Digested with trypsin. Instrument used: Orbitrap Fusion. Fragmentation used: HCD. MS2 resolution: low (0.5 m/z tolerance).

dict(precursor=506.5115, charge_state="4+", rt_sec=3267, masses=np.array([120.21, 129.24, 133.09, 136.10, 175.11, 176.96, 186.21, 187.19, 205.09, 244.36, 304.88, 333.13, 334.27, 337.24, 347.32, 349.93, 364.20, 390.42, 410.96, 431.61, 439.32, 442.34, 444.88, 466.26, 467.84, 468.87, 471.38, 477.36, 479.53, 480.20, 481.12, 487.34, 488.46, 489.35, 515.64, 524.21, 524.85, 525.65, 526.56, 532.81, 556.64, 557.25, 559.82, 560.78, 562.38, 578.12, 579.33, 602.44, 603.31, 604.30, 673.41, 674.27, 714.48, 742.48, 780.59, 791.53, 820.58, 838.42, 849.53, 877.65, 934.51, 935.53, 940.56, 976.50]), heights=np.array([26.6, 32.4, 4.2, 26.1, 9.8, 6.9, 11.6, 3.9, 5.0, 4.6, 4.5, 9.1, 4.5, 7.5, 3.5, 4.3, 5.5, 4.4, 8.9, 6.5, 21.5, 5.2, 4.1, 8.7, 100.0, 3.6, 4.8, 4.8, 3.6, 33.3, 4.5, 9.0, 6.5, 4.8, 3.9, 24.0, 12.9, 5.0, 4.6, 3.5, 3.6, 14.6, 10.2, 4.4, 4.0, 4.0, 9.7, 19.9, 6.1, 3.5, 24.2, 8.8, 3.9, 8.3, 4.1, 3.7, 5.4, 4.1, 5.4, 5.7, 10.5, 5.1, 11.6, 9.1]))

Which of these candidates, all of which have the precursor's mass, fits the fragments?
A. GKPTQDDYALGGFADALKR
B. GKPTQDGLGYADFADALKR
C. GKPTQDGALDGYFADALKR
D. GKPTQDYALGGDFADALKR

Which one? A, GKPTQDDYALGGFADALKR.

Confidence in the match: 99%
Peaks accounted for: 175.11 (y1) | 487.34 (y4) | 602.44 (y5) | 673.41 (y6) | 337.24 (y6++) | 410.96 (y7++) | 877.65 (y8) | 439.32 (y8++) | 934.51 (y9) | 467.84 (y9++) | 524.21 (y10++) | 559.82 (y11++) | 466.26 (y13+++) | 186.21 (b2) | 742.48 (b7) | 976.50 (b9) | 480.20 (b9-NH3++ or b9-H2O++) | 120.21 (imm F) | 136.10 (imm Y) | 603.31 (y5 isotope) | 674.27 (y6 isotope) | 935.53 (y9 isotope)